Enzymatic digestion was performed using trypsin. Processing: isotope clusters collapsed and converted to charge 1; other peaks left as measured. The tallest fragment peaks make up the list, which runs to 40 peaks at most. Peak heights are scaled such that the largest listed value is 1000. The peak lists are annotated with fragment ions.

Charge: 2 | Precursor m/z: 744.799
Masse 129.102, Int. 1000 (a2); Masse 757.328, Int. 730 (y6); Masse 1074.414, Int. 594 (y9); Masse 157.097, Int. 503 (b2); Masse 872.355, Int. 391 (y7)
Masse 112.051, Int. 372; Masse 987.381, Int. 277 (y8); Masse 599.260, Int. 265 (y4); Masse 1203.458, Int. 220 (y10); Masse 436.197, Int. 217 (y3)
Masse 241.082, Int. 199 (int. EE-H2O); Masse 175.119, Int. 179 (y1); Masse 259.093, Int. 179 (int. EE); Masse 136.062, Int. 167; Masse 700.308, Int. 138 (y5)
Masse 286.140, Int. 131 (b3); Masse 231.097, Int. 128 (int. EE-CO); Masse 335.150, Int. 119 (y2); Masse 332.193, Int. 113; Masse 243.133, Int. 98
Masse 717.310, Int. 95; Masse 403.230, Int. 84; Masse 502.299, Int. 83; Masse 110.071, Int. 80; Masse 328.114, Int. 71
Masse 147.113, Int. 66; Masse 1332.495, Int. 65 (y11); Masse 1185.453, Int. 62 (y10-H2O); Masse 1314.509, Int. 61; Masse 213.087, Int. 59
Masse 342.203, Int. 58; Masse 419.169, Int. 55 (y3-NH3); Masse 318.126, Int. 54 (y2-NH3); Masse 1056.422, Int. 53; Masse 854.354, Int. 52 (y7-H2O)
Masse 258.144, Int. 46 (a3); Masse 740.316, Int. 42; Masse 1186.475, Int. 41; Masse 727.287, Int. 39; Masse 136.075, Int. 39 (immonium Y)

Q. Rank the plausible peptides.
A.
1) GVEESDDGTYTC[Carbamidomethyl]R (firm, 99%)

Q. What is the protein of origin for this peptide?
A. Hemolin (LOC118267385, A0A9R0EJ88, Spodoptera frugiperda), residues 190 to 202; number of other genes with the same peptide: 2.

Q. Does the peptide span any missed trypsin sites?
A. None were missed.

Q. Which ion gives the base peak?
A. That peak, m/z 129.102, is a2: the first 2 residues (GV), charge 1+, minus CO.

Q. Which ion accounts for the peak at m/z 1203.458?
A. The peak at m/z 1203.458 comes from y10, that is, the last 10 residues (ESDDGTYTCR), charge 1+.